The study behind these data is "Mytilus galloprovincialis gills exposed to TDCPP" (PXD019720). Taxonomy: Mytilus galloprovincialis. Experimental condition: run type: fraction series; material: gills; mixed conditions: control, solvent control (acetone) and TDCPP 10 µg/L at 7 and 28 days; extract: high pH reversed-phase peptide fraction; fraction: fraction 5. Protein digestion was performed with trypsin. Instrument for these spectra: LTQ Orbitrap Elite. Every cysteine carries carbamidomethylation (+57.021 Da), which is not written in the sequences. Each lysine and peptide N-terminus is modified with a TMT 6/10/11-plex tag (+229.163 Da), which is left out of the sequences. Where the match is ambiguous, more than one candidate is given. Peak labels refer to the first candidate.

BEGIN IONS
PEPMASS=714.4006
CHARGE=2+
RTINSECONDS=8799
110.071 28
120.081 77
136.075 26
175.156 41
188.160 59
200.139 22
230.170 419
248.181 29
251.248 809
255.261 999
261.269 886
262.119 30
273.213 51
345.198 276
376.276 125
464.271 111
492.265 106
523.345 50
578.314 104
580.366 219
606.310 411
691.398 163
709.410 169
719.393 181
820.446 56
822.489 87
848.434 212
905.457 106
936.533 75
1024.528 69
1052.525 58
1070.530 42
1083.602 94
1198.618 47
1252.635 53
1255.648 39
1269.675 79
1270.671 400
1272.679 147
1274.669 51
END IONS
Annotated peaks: 376.276: y1, 523.345: y2, 580.366: y3, 709.410: y4, 822.489: y5, 936.533: y6, 1083.602: y7, 345.198: b1, 492.265: b2, 606.310: b3, 719.393: b4, 848.434: b5, 905.457: b6, 1052.525: b7, 691.398: y4-H2O, 464.271: a2, 578.314: a3, 820.446: a5, 1024.528: a7, 120.081: imm. F, 230.170: intact tag
Candidate peptides:
1. DFNIEGFK, firm
Mods: only the fixed ones
Chemical formula: C61[13C]8H104N12[15N]2O18
Calculated mass: 1426.7862 Da
Precursor mass error: +0.3 ppm
Bond coverage: 7 of 7
Order not shown by the fragments: none